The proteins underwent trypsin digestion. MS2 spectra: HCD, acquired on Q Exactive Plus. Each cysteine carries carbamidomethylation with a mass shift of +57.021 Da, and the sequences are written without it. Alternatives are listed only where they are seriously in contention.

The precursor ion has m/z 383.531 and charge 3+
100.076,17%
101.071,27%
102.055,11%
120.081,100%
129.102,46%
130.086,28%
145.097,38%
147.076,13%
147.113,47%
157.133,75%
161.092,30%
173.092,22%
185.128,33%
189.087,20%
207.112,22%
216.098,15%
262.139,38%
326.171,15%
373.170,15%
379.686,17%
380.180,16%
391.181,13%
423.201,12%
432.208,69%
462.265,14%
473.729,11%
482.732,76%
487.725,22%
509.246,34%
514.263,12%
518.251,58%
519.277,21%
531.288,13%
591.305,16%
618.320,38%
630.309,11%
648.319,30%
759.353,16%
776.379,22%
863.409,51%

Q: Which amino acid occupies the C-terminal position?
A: The residue is lysine (K).

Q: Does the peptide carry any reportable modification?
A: No, there is none to report.

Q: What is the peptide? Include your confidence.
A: LATSQEKEDK
P(correct): 0.99
Next best: none in contention

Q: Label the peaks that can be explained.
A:
m/z 101.07: imm. Q
m/z 102.06: imm. E
m/z 129.10: y1-H2O
m/z 130.09: y1-NH3
m/z 145.10: int(AT-CO)
m/z 147.11: y1
m/z 157.13: a2
m/z 161.09: int(TS-CO)
m/z 173.09: int(AT)
m/z 185.13: b2
m/z 189.09: int(TS)
m/z 216.10: int(SQ)
m/z 262.14: y2
m/z 373.17: y3-H2O
m/z 379.69: y6-H2O^2
m/z 380.18: y6-NH3^2
m/z 391.18: y3
m/z 423.20: y7-H2O^2
m/z 432.21: y7^2
m/z 473.73: y8-H2O^2
m/z 482.73: y8^2
m/z 509.25: y9-H2O^2
m/z 518.25: y9^2
m/z 519.28: y4
m/z 630.31: b6
m/z 648.32: y5
m/z 759.35: y6-NH3
m/z 776.38: y6
m/z 863.41: y7

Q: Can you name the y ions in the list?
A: y1, y2, y3, y4, y5, y6, y7, y8 and y9.

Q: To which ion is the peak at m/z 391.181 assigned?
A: Peak m/z 391.181 -> y3: the last 3 residues (EDK), charge 1+.

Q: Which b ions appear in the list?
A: b2 and b6.